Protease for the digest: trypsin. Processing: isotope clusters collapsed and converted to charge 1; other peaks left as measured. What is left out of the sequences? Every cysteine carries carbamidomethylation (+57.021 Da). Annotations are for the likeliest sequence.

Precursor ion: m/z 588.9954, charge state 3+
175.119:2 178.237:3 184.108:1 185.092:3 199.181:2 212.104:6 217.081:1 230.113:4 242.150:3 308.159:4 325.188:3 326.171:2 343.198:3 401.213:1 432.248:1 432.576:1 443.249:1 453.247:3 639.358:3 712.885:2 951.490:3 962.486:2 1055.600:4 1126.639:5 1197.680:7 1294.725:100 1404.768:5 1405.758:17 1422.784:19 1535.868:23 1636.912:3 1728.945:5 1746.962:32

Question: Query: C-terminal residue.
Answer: R = arginine.

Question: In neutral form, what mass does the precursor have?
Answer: It is 1763.964 Da, since (m/z − 1.00728) × 3 gives that value.

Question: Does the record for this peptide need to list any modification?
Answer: Negative.

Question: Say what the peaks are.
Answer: y(12) 1294.73 | y(14) 1535.87 | y(13) 1422.78 | y(13)-NH3 1405.76 | y(11) 1197.68 | b(2)-H2O 212.10 | y(10) 1126.64 | y(13)-H2O 1404.77 | y(9) 1055.60 | b(2) 230.11 | y(15) 1636.91 | b(4)-H2O 453.25 | b(3) 343.20 | b(3)-H2O 325.19 | int. IQ 242.15 | b(3)-NH3 326.17 | y(1) 175.12 | y(7)²⁺ 443.25 | y(3) 401.21

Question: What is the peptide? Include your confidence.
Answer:
1. QTIQPAAAVTNLRPER (very high, 99%)

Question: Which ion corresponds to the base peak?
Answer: The ion y(12) gives the peak at m/z 1294.725; it corresponds to the last 12 residues (PAAAVTNLRPER), charge 1+.

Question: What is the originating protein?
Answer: RNA polymerase II-associated protein 1 (LOC113494497, A0A7E5VK51, Trichoplusia ni), residues 28 to 43.

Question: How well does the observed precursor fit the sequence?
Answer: The calculated value is m/z 588.9954, and the resulting error is +0.1 ppm.